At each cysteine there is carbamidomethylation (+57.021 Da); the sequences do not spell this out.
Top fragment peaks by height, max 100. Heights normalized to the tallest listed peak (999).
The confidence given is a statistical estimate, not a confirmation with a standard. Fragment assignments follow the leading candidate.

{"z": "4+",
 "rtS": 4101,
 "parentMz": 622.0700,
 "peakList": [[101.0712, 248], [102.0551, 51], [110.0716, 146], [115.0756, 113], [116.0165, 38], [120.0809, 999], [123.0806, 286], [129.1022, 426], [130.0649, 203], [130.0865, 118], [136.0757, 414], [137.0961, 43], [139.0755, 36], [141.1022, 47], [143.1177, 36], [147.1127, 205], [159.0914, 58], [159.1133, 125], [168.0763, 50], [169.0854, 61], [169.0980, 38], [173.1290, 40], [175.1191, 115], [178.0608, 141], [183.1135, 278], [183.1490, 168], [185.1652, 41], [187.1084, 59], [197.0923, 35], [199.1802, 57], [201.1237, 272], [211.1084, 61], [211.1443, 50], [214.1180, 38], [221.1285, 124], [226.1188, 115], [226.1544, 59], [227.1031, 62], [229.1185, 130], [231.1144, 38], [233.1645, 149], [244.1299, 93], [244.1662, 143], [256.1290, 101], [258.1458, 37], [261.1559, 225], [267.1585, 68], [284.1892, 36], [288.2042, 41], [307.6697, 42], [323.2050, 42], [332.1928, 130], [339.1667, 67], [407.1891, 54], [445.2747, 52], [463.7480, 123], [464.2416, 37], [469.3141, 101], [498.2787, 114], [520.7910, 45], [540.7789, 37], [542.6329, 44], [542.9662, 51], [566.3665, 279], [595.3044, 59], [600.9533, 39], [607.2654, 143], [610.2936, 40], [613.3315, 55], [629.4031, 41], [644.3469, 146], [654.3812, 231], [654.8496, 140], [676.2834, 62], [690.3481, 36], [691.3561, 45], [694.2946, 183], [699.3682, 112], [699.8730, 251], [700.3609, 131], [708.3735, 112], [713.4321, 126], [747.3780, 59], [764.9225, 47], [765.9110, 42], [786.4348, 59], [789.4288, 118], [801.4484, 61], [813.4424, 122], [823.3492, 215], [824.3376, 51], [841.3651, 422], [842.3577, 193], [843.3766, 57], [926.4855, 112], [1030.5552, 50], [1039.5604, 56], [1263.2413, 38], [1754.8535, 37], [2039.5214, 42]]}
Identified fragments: 120.0809: immonium F | 129.1022: y1-H2O | 841.3651: b7-H2O | 201.1237: a2 | 699.8730: y12-H2O^2 iso1 | 101.0712: immonium Q | 261.1559: y2 | 147.1127: y1 | 842.3577: b7-NH3 | 694.2946: b6-H2O | 183.1490: int. PL-CO | 110.0716: immonium H | 644.3469: y11^2 | 607.2654: b5-H2O | 332.1928: y3 | 229.1185: b2 | 463.7480: y8^2 | 813.4424: y14^2 | 789.4288: y7 | 130.0865: y1-NH3 | 708.3735: y12^2 | 699.3682: y12-H2O^2 | 926.4855: y8 | 244.1299: y2-NH3 | 339.1667: b3-H2O | 211.1084: b2-H2O | 445.2747: y4 | 542.9662: y14^3 iso1 | 102.0551: a1 | 211.1443: int. PL | 764.9225: y13^2 | 542.6329: y14^3 | 629.4031: y6
Sequence: EVQMHSFPLQFTLHCALLANK via the M+1 peak
Probability: 0.90
Mods: only the fixed ones | Chemical formula: C112H174N30O30S2 | Calculated mass: 2483.2454 Da | Share of listed intensity explained: 49% | Species: Homo sapiens | Precursor neutral mass: 2484.251 Da (M+1 peak) | Order not fixed by the main ion series: E1-V2, Q3-F7, F11-L13, A16-L17

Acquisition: Species of origin: Homo sapiens. For digestion, trypsin was used. How were the ions fragmented? By HCD.